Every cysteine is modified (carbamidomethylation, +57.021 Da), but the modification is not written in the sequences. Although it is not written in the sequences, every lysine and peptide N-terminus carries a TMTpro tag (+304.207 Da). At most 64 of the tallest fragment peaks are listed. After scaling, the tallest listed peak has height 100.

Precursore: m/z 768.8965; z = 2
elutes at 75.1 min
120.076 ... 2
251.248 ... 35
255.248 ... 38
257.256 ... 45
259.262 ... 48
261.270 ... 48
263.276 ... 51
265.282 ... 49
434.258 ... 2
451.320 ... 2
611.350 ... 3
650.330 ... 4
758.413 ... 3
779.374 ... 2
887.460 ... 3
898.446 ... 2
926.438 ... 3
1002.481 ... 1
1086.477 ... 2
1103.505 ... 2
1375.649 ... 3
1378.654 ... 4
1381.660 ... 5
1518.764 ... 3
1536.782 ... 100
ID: ETDEFCK
Confidence: very likely, 90%
Other possibilities: none
Modifications: only the fixed ones
Molecular formula: C54[13C]14H107N11[15N]4O22S
Precursor mass error: -0.2 ppm
Intensity explained: 28%
Bond coverage: 6 of 6
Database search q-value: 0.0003
Observed mass: 1535.778 Da
Residues the ladder does not order: none
Identified fragments: 434.258: b1, 451.320: y1, 611.350: y2, 650.330: b3, 758.413: y3, 779.374: b4, 887.460: y4, 898.446: a5, 926.438: b5, 1002.481: y5, 1086.477: b6, 1536.782: prec

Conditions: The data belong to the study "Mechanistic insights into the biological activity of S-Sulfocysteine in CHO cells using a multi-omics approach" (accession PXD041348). Source organism: Cricetulus griseus. Sample details: run type: fraction series; strain: CHO-K1 GS; material: cells; extract: tryptic peptides, high pH reversed-phase fraction; fraction: fraction 1. Cleavage enzyme: trypsin. The measurements were made on timsTOF Pro.